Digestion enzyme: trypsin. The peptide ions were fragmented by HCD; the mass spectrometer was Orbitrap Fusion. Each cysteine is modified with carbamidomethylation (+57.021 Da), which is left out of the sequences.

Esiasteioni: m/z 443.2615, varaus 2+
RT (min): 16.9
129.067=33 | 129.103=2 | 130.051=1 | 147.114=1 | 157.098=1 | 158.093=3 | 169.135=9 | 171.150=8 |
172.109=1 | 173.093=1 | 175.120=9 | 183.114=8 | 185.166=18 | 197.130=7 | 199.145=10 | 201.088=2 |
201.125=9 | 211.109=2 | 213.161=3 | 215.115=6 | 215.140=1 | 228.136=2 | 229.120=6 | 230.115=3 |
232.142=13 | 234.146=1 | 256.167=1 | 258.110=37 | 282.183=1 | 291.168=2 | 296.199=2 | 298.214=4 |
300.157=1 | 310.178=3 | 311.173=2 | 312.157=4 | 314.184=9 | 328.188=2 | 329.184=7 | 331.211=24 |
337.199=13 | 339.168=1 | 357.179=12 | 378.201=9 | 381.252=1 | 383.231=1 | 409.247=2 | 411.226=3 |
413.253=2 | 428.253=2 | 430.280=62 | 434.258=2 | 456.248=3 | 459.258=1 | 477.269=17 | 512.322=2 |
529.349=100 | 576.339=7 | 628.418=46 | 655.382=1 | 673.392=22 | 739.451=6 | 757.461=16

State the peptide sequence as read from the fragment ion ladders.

From precursor m/z 443.2615 and charge 2+, the neutral mass comes to 884.508 Da.

Reading the y ions from the C-terminus, with water plus a proton (19.018) as the start:
y1 175.120: +156.102 = R
y2 232.142: +57.022 = G
y3 331.211: +99.069 = V
y4 430.280: +99.069 = V
y5 529.349: +99.069 = V
y6 628.418: +99.069 = V
y7 757.461: +129.043 = E
From the final y ion to the full peptide (MH+): 128.05 = a gap that fits Q, or A + G (order open)

b ions: N-terminus first, starting mass one proton (1.007):
b(n) 129.067: +128.060 = a gap that fits Q, or A + G (order open)
b(n) 258.110: +129.043 = E
b(n) 357.179: +99.069 = V
b(n) 456.248: +99.069 = V

Result: [gap 128.060]EVVVVGR, incomplete where a mass is shown.

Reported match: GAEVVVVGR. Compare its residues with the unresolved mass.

128.060: GA, 128.059 by calculation
Its calculated mass is 884.508 Da, and the precursor gives 884.508.

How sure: confident
What each peak is:
y1	175.120
y2	232.142
y3	331.211
y4	430.280
y5	529.349
y6	628.418
y7	757.461
b2	129.067
b3	258.110
b4	357.179
b5	456.248
y1-17	158.093
y2-17	215.115
y3-17	314.184
y4-17	413.253
y5-17	512.322
y7-18	739.451
b4-18	339.168
a3	230.115
a4	329.184
a5	428.253
prec-18(2+)	434.258
internal VG-28	129.103
internal VG	157.098
internal VV-28	171.150
internal AE-28	173.093
internal VV	199.145
internal AE	201.088
internal EV-28	201.125
internal EV-18	211.109
internal EV	229.120
internal VVG	256.167
internal VVV	298.214
internal AEV	300.157
internal EVV-18	310.178
internal EVV	328.188